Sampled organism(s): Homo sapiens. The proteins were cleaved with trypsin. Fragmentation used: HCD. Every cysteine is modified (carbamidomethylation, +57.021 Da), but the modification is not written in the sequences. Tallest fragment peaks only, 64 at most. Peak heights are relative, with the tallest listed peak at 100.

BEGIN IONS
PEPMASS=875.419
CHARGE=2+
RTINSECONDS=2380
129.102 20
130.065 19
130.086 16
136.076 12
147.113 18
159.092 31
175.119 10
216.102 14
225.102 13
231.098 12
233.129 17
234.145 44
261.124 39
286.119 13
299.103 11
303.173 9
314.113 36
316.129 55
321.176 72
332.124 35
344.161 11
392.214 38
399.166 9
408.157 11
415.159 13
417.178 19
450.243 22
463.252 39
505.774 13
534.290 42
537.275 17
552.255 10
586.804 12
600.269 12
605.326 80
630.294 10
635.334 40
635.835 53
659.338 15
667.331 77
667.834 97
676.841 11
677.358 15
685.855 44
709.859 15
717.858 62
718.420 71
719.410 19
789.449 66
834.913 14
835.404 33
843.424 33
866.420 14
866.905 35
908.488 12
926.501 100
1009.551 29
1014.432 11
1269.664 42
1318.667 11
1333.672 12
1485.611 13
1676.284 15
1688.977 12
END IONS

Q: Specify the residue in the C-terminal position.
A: Lysine, K.

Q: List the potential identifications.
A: WETPYM[+15.9949]HALAAAASSK
ID confidence: 0.99
Competing matches: n/a

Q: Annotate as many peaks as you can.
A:
147.11 → y1
234.15 → y2
321.18 → y3
392.21 → y4
463.25 → y5
534.29 → y6
605.33 → y7
789.45 → y9
926.50 → y10
537.28 → y11^2
1333.67 → y13
667.33 → y13^2
717.86 → y14^2
316.13 → b2
417.18 → b3
129.10 → y1-18
130.09 → y1-17
908.49 → y10-18
1009.55 → y11-64
1269.66 → y13-64
635.33 → y13-64^2
685.86 → y14-64^2
399.17 → b3-18
843.42 → parent-64^2
866.42 → parent-18^2
866.91 → parent-17^2
231.10 → int. ET
233.13 → int. PY-28
261.12 → int. PY
408.16 → int. PYM[+15.9949]
136.08 → imm(Y)
159.09 → imm(W)
635.84 → y13-64^2 iso1
667.83 → y13^2 iso1

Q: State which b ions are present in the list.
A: b2 and b3.

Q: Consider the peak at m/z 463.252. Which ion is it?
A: That peak, m/z 463.252, is y5: the last 5 residues (AASSK), charge 1+.

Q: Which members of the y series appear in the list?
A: y1, y2, y3, y4, y5, y6, y7, y9, y10, y11, y13 and y14.

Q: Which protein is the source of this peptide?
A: Guanidinoacetate N-methyltransferase (GAMT, Q14353), residues 45 to 60.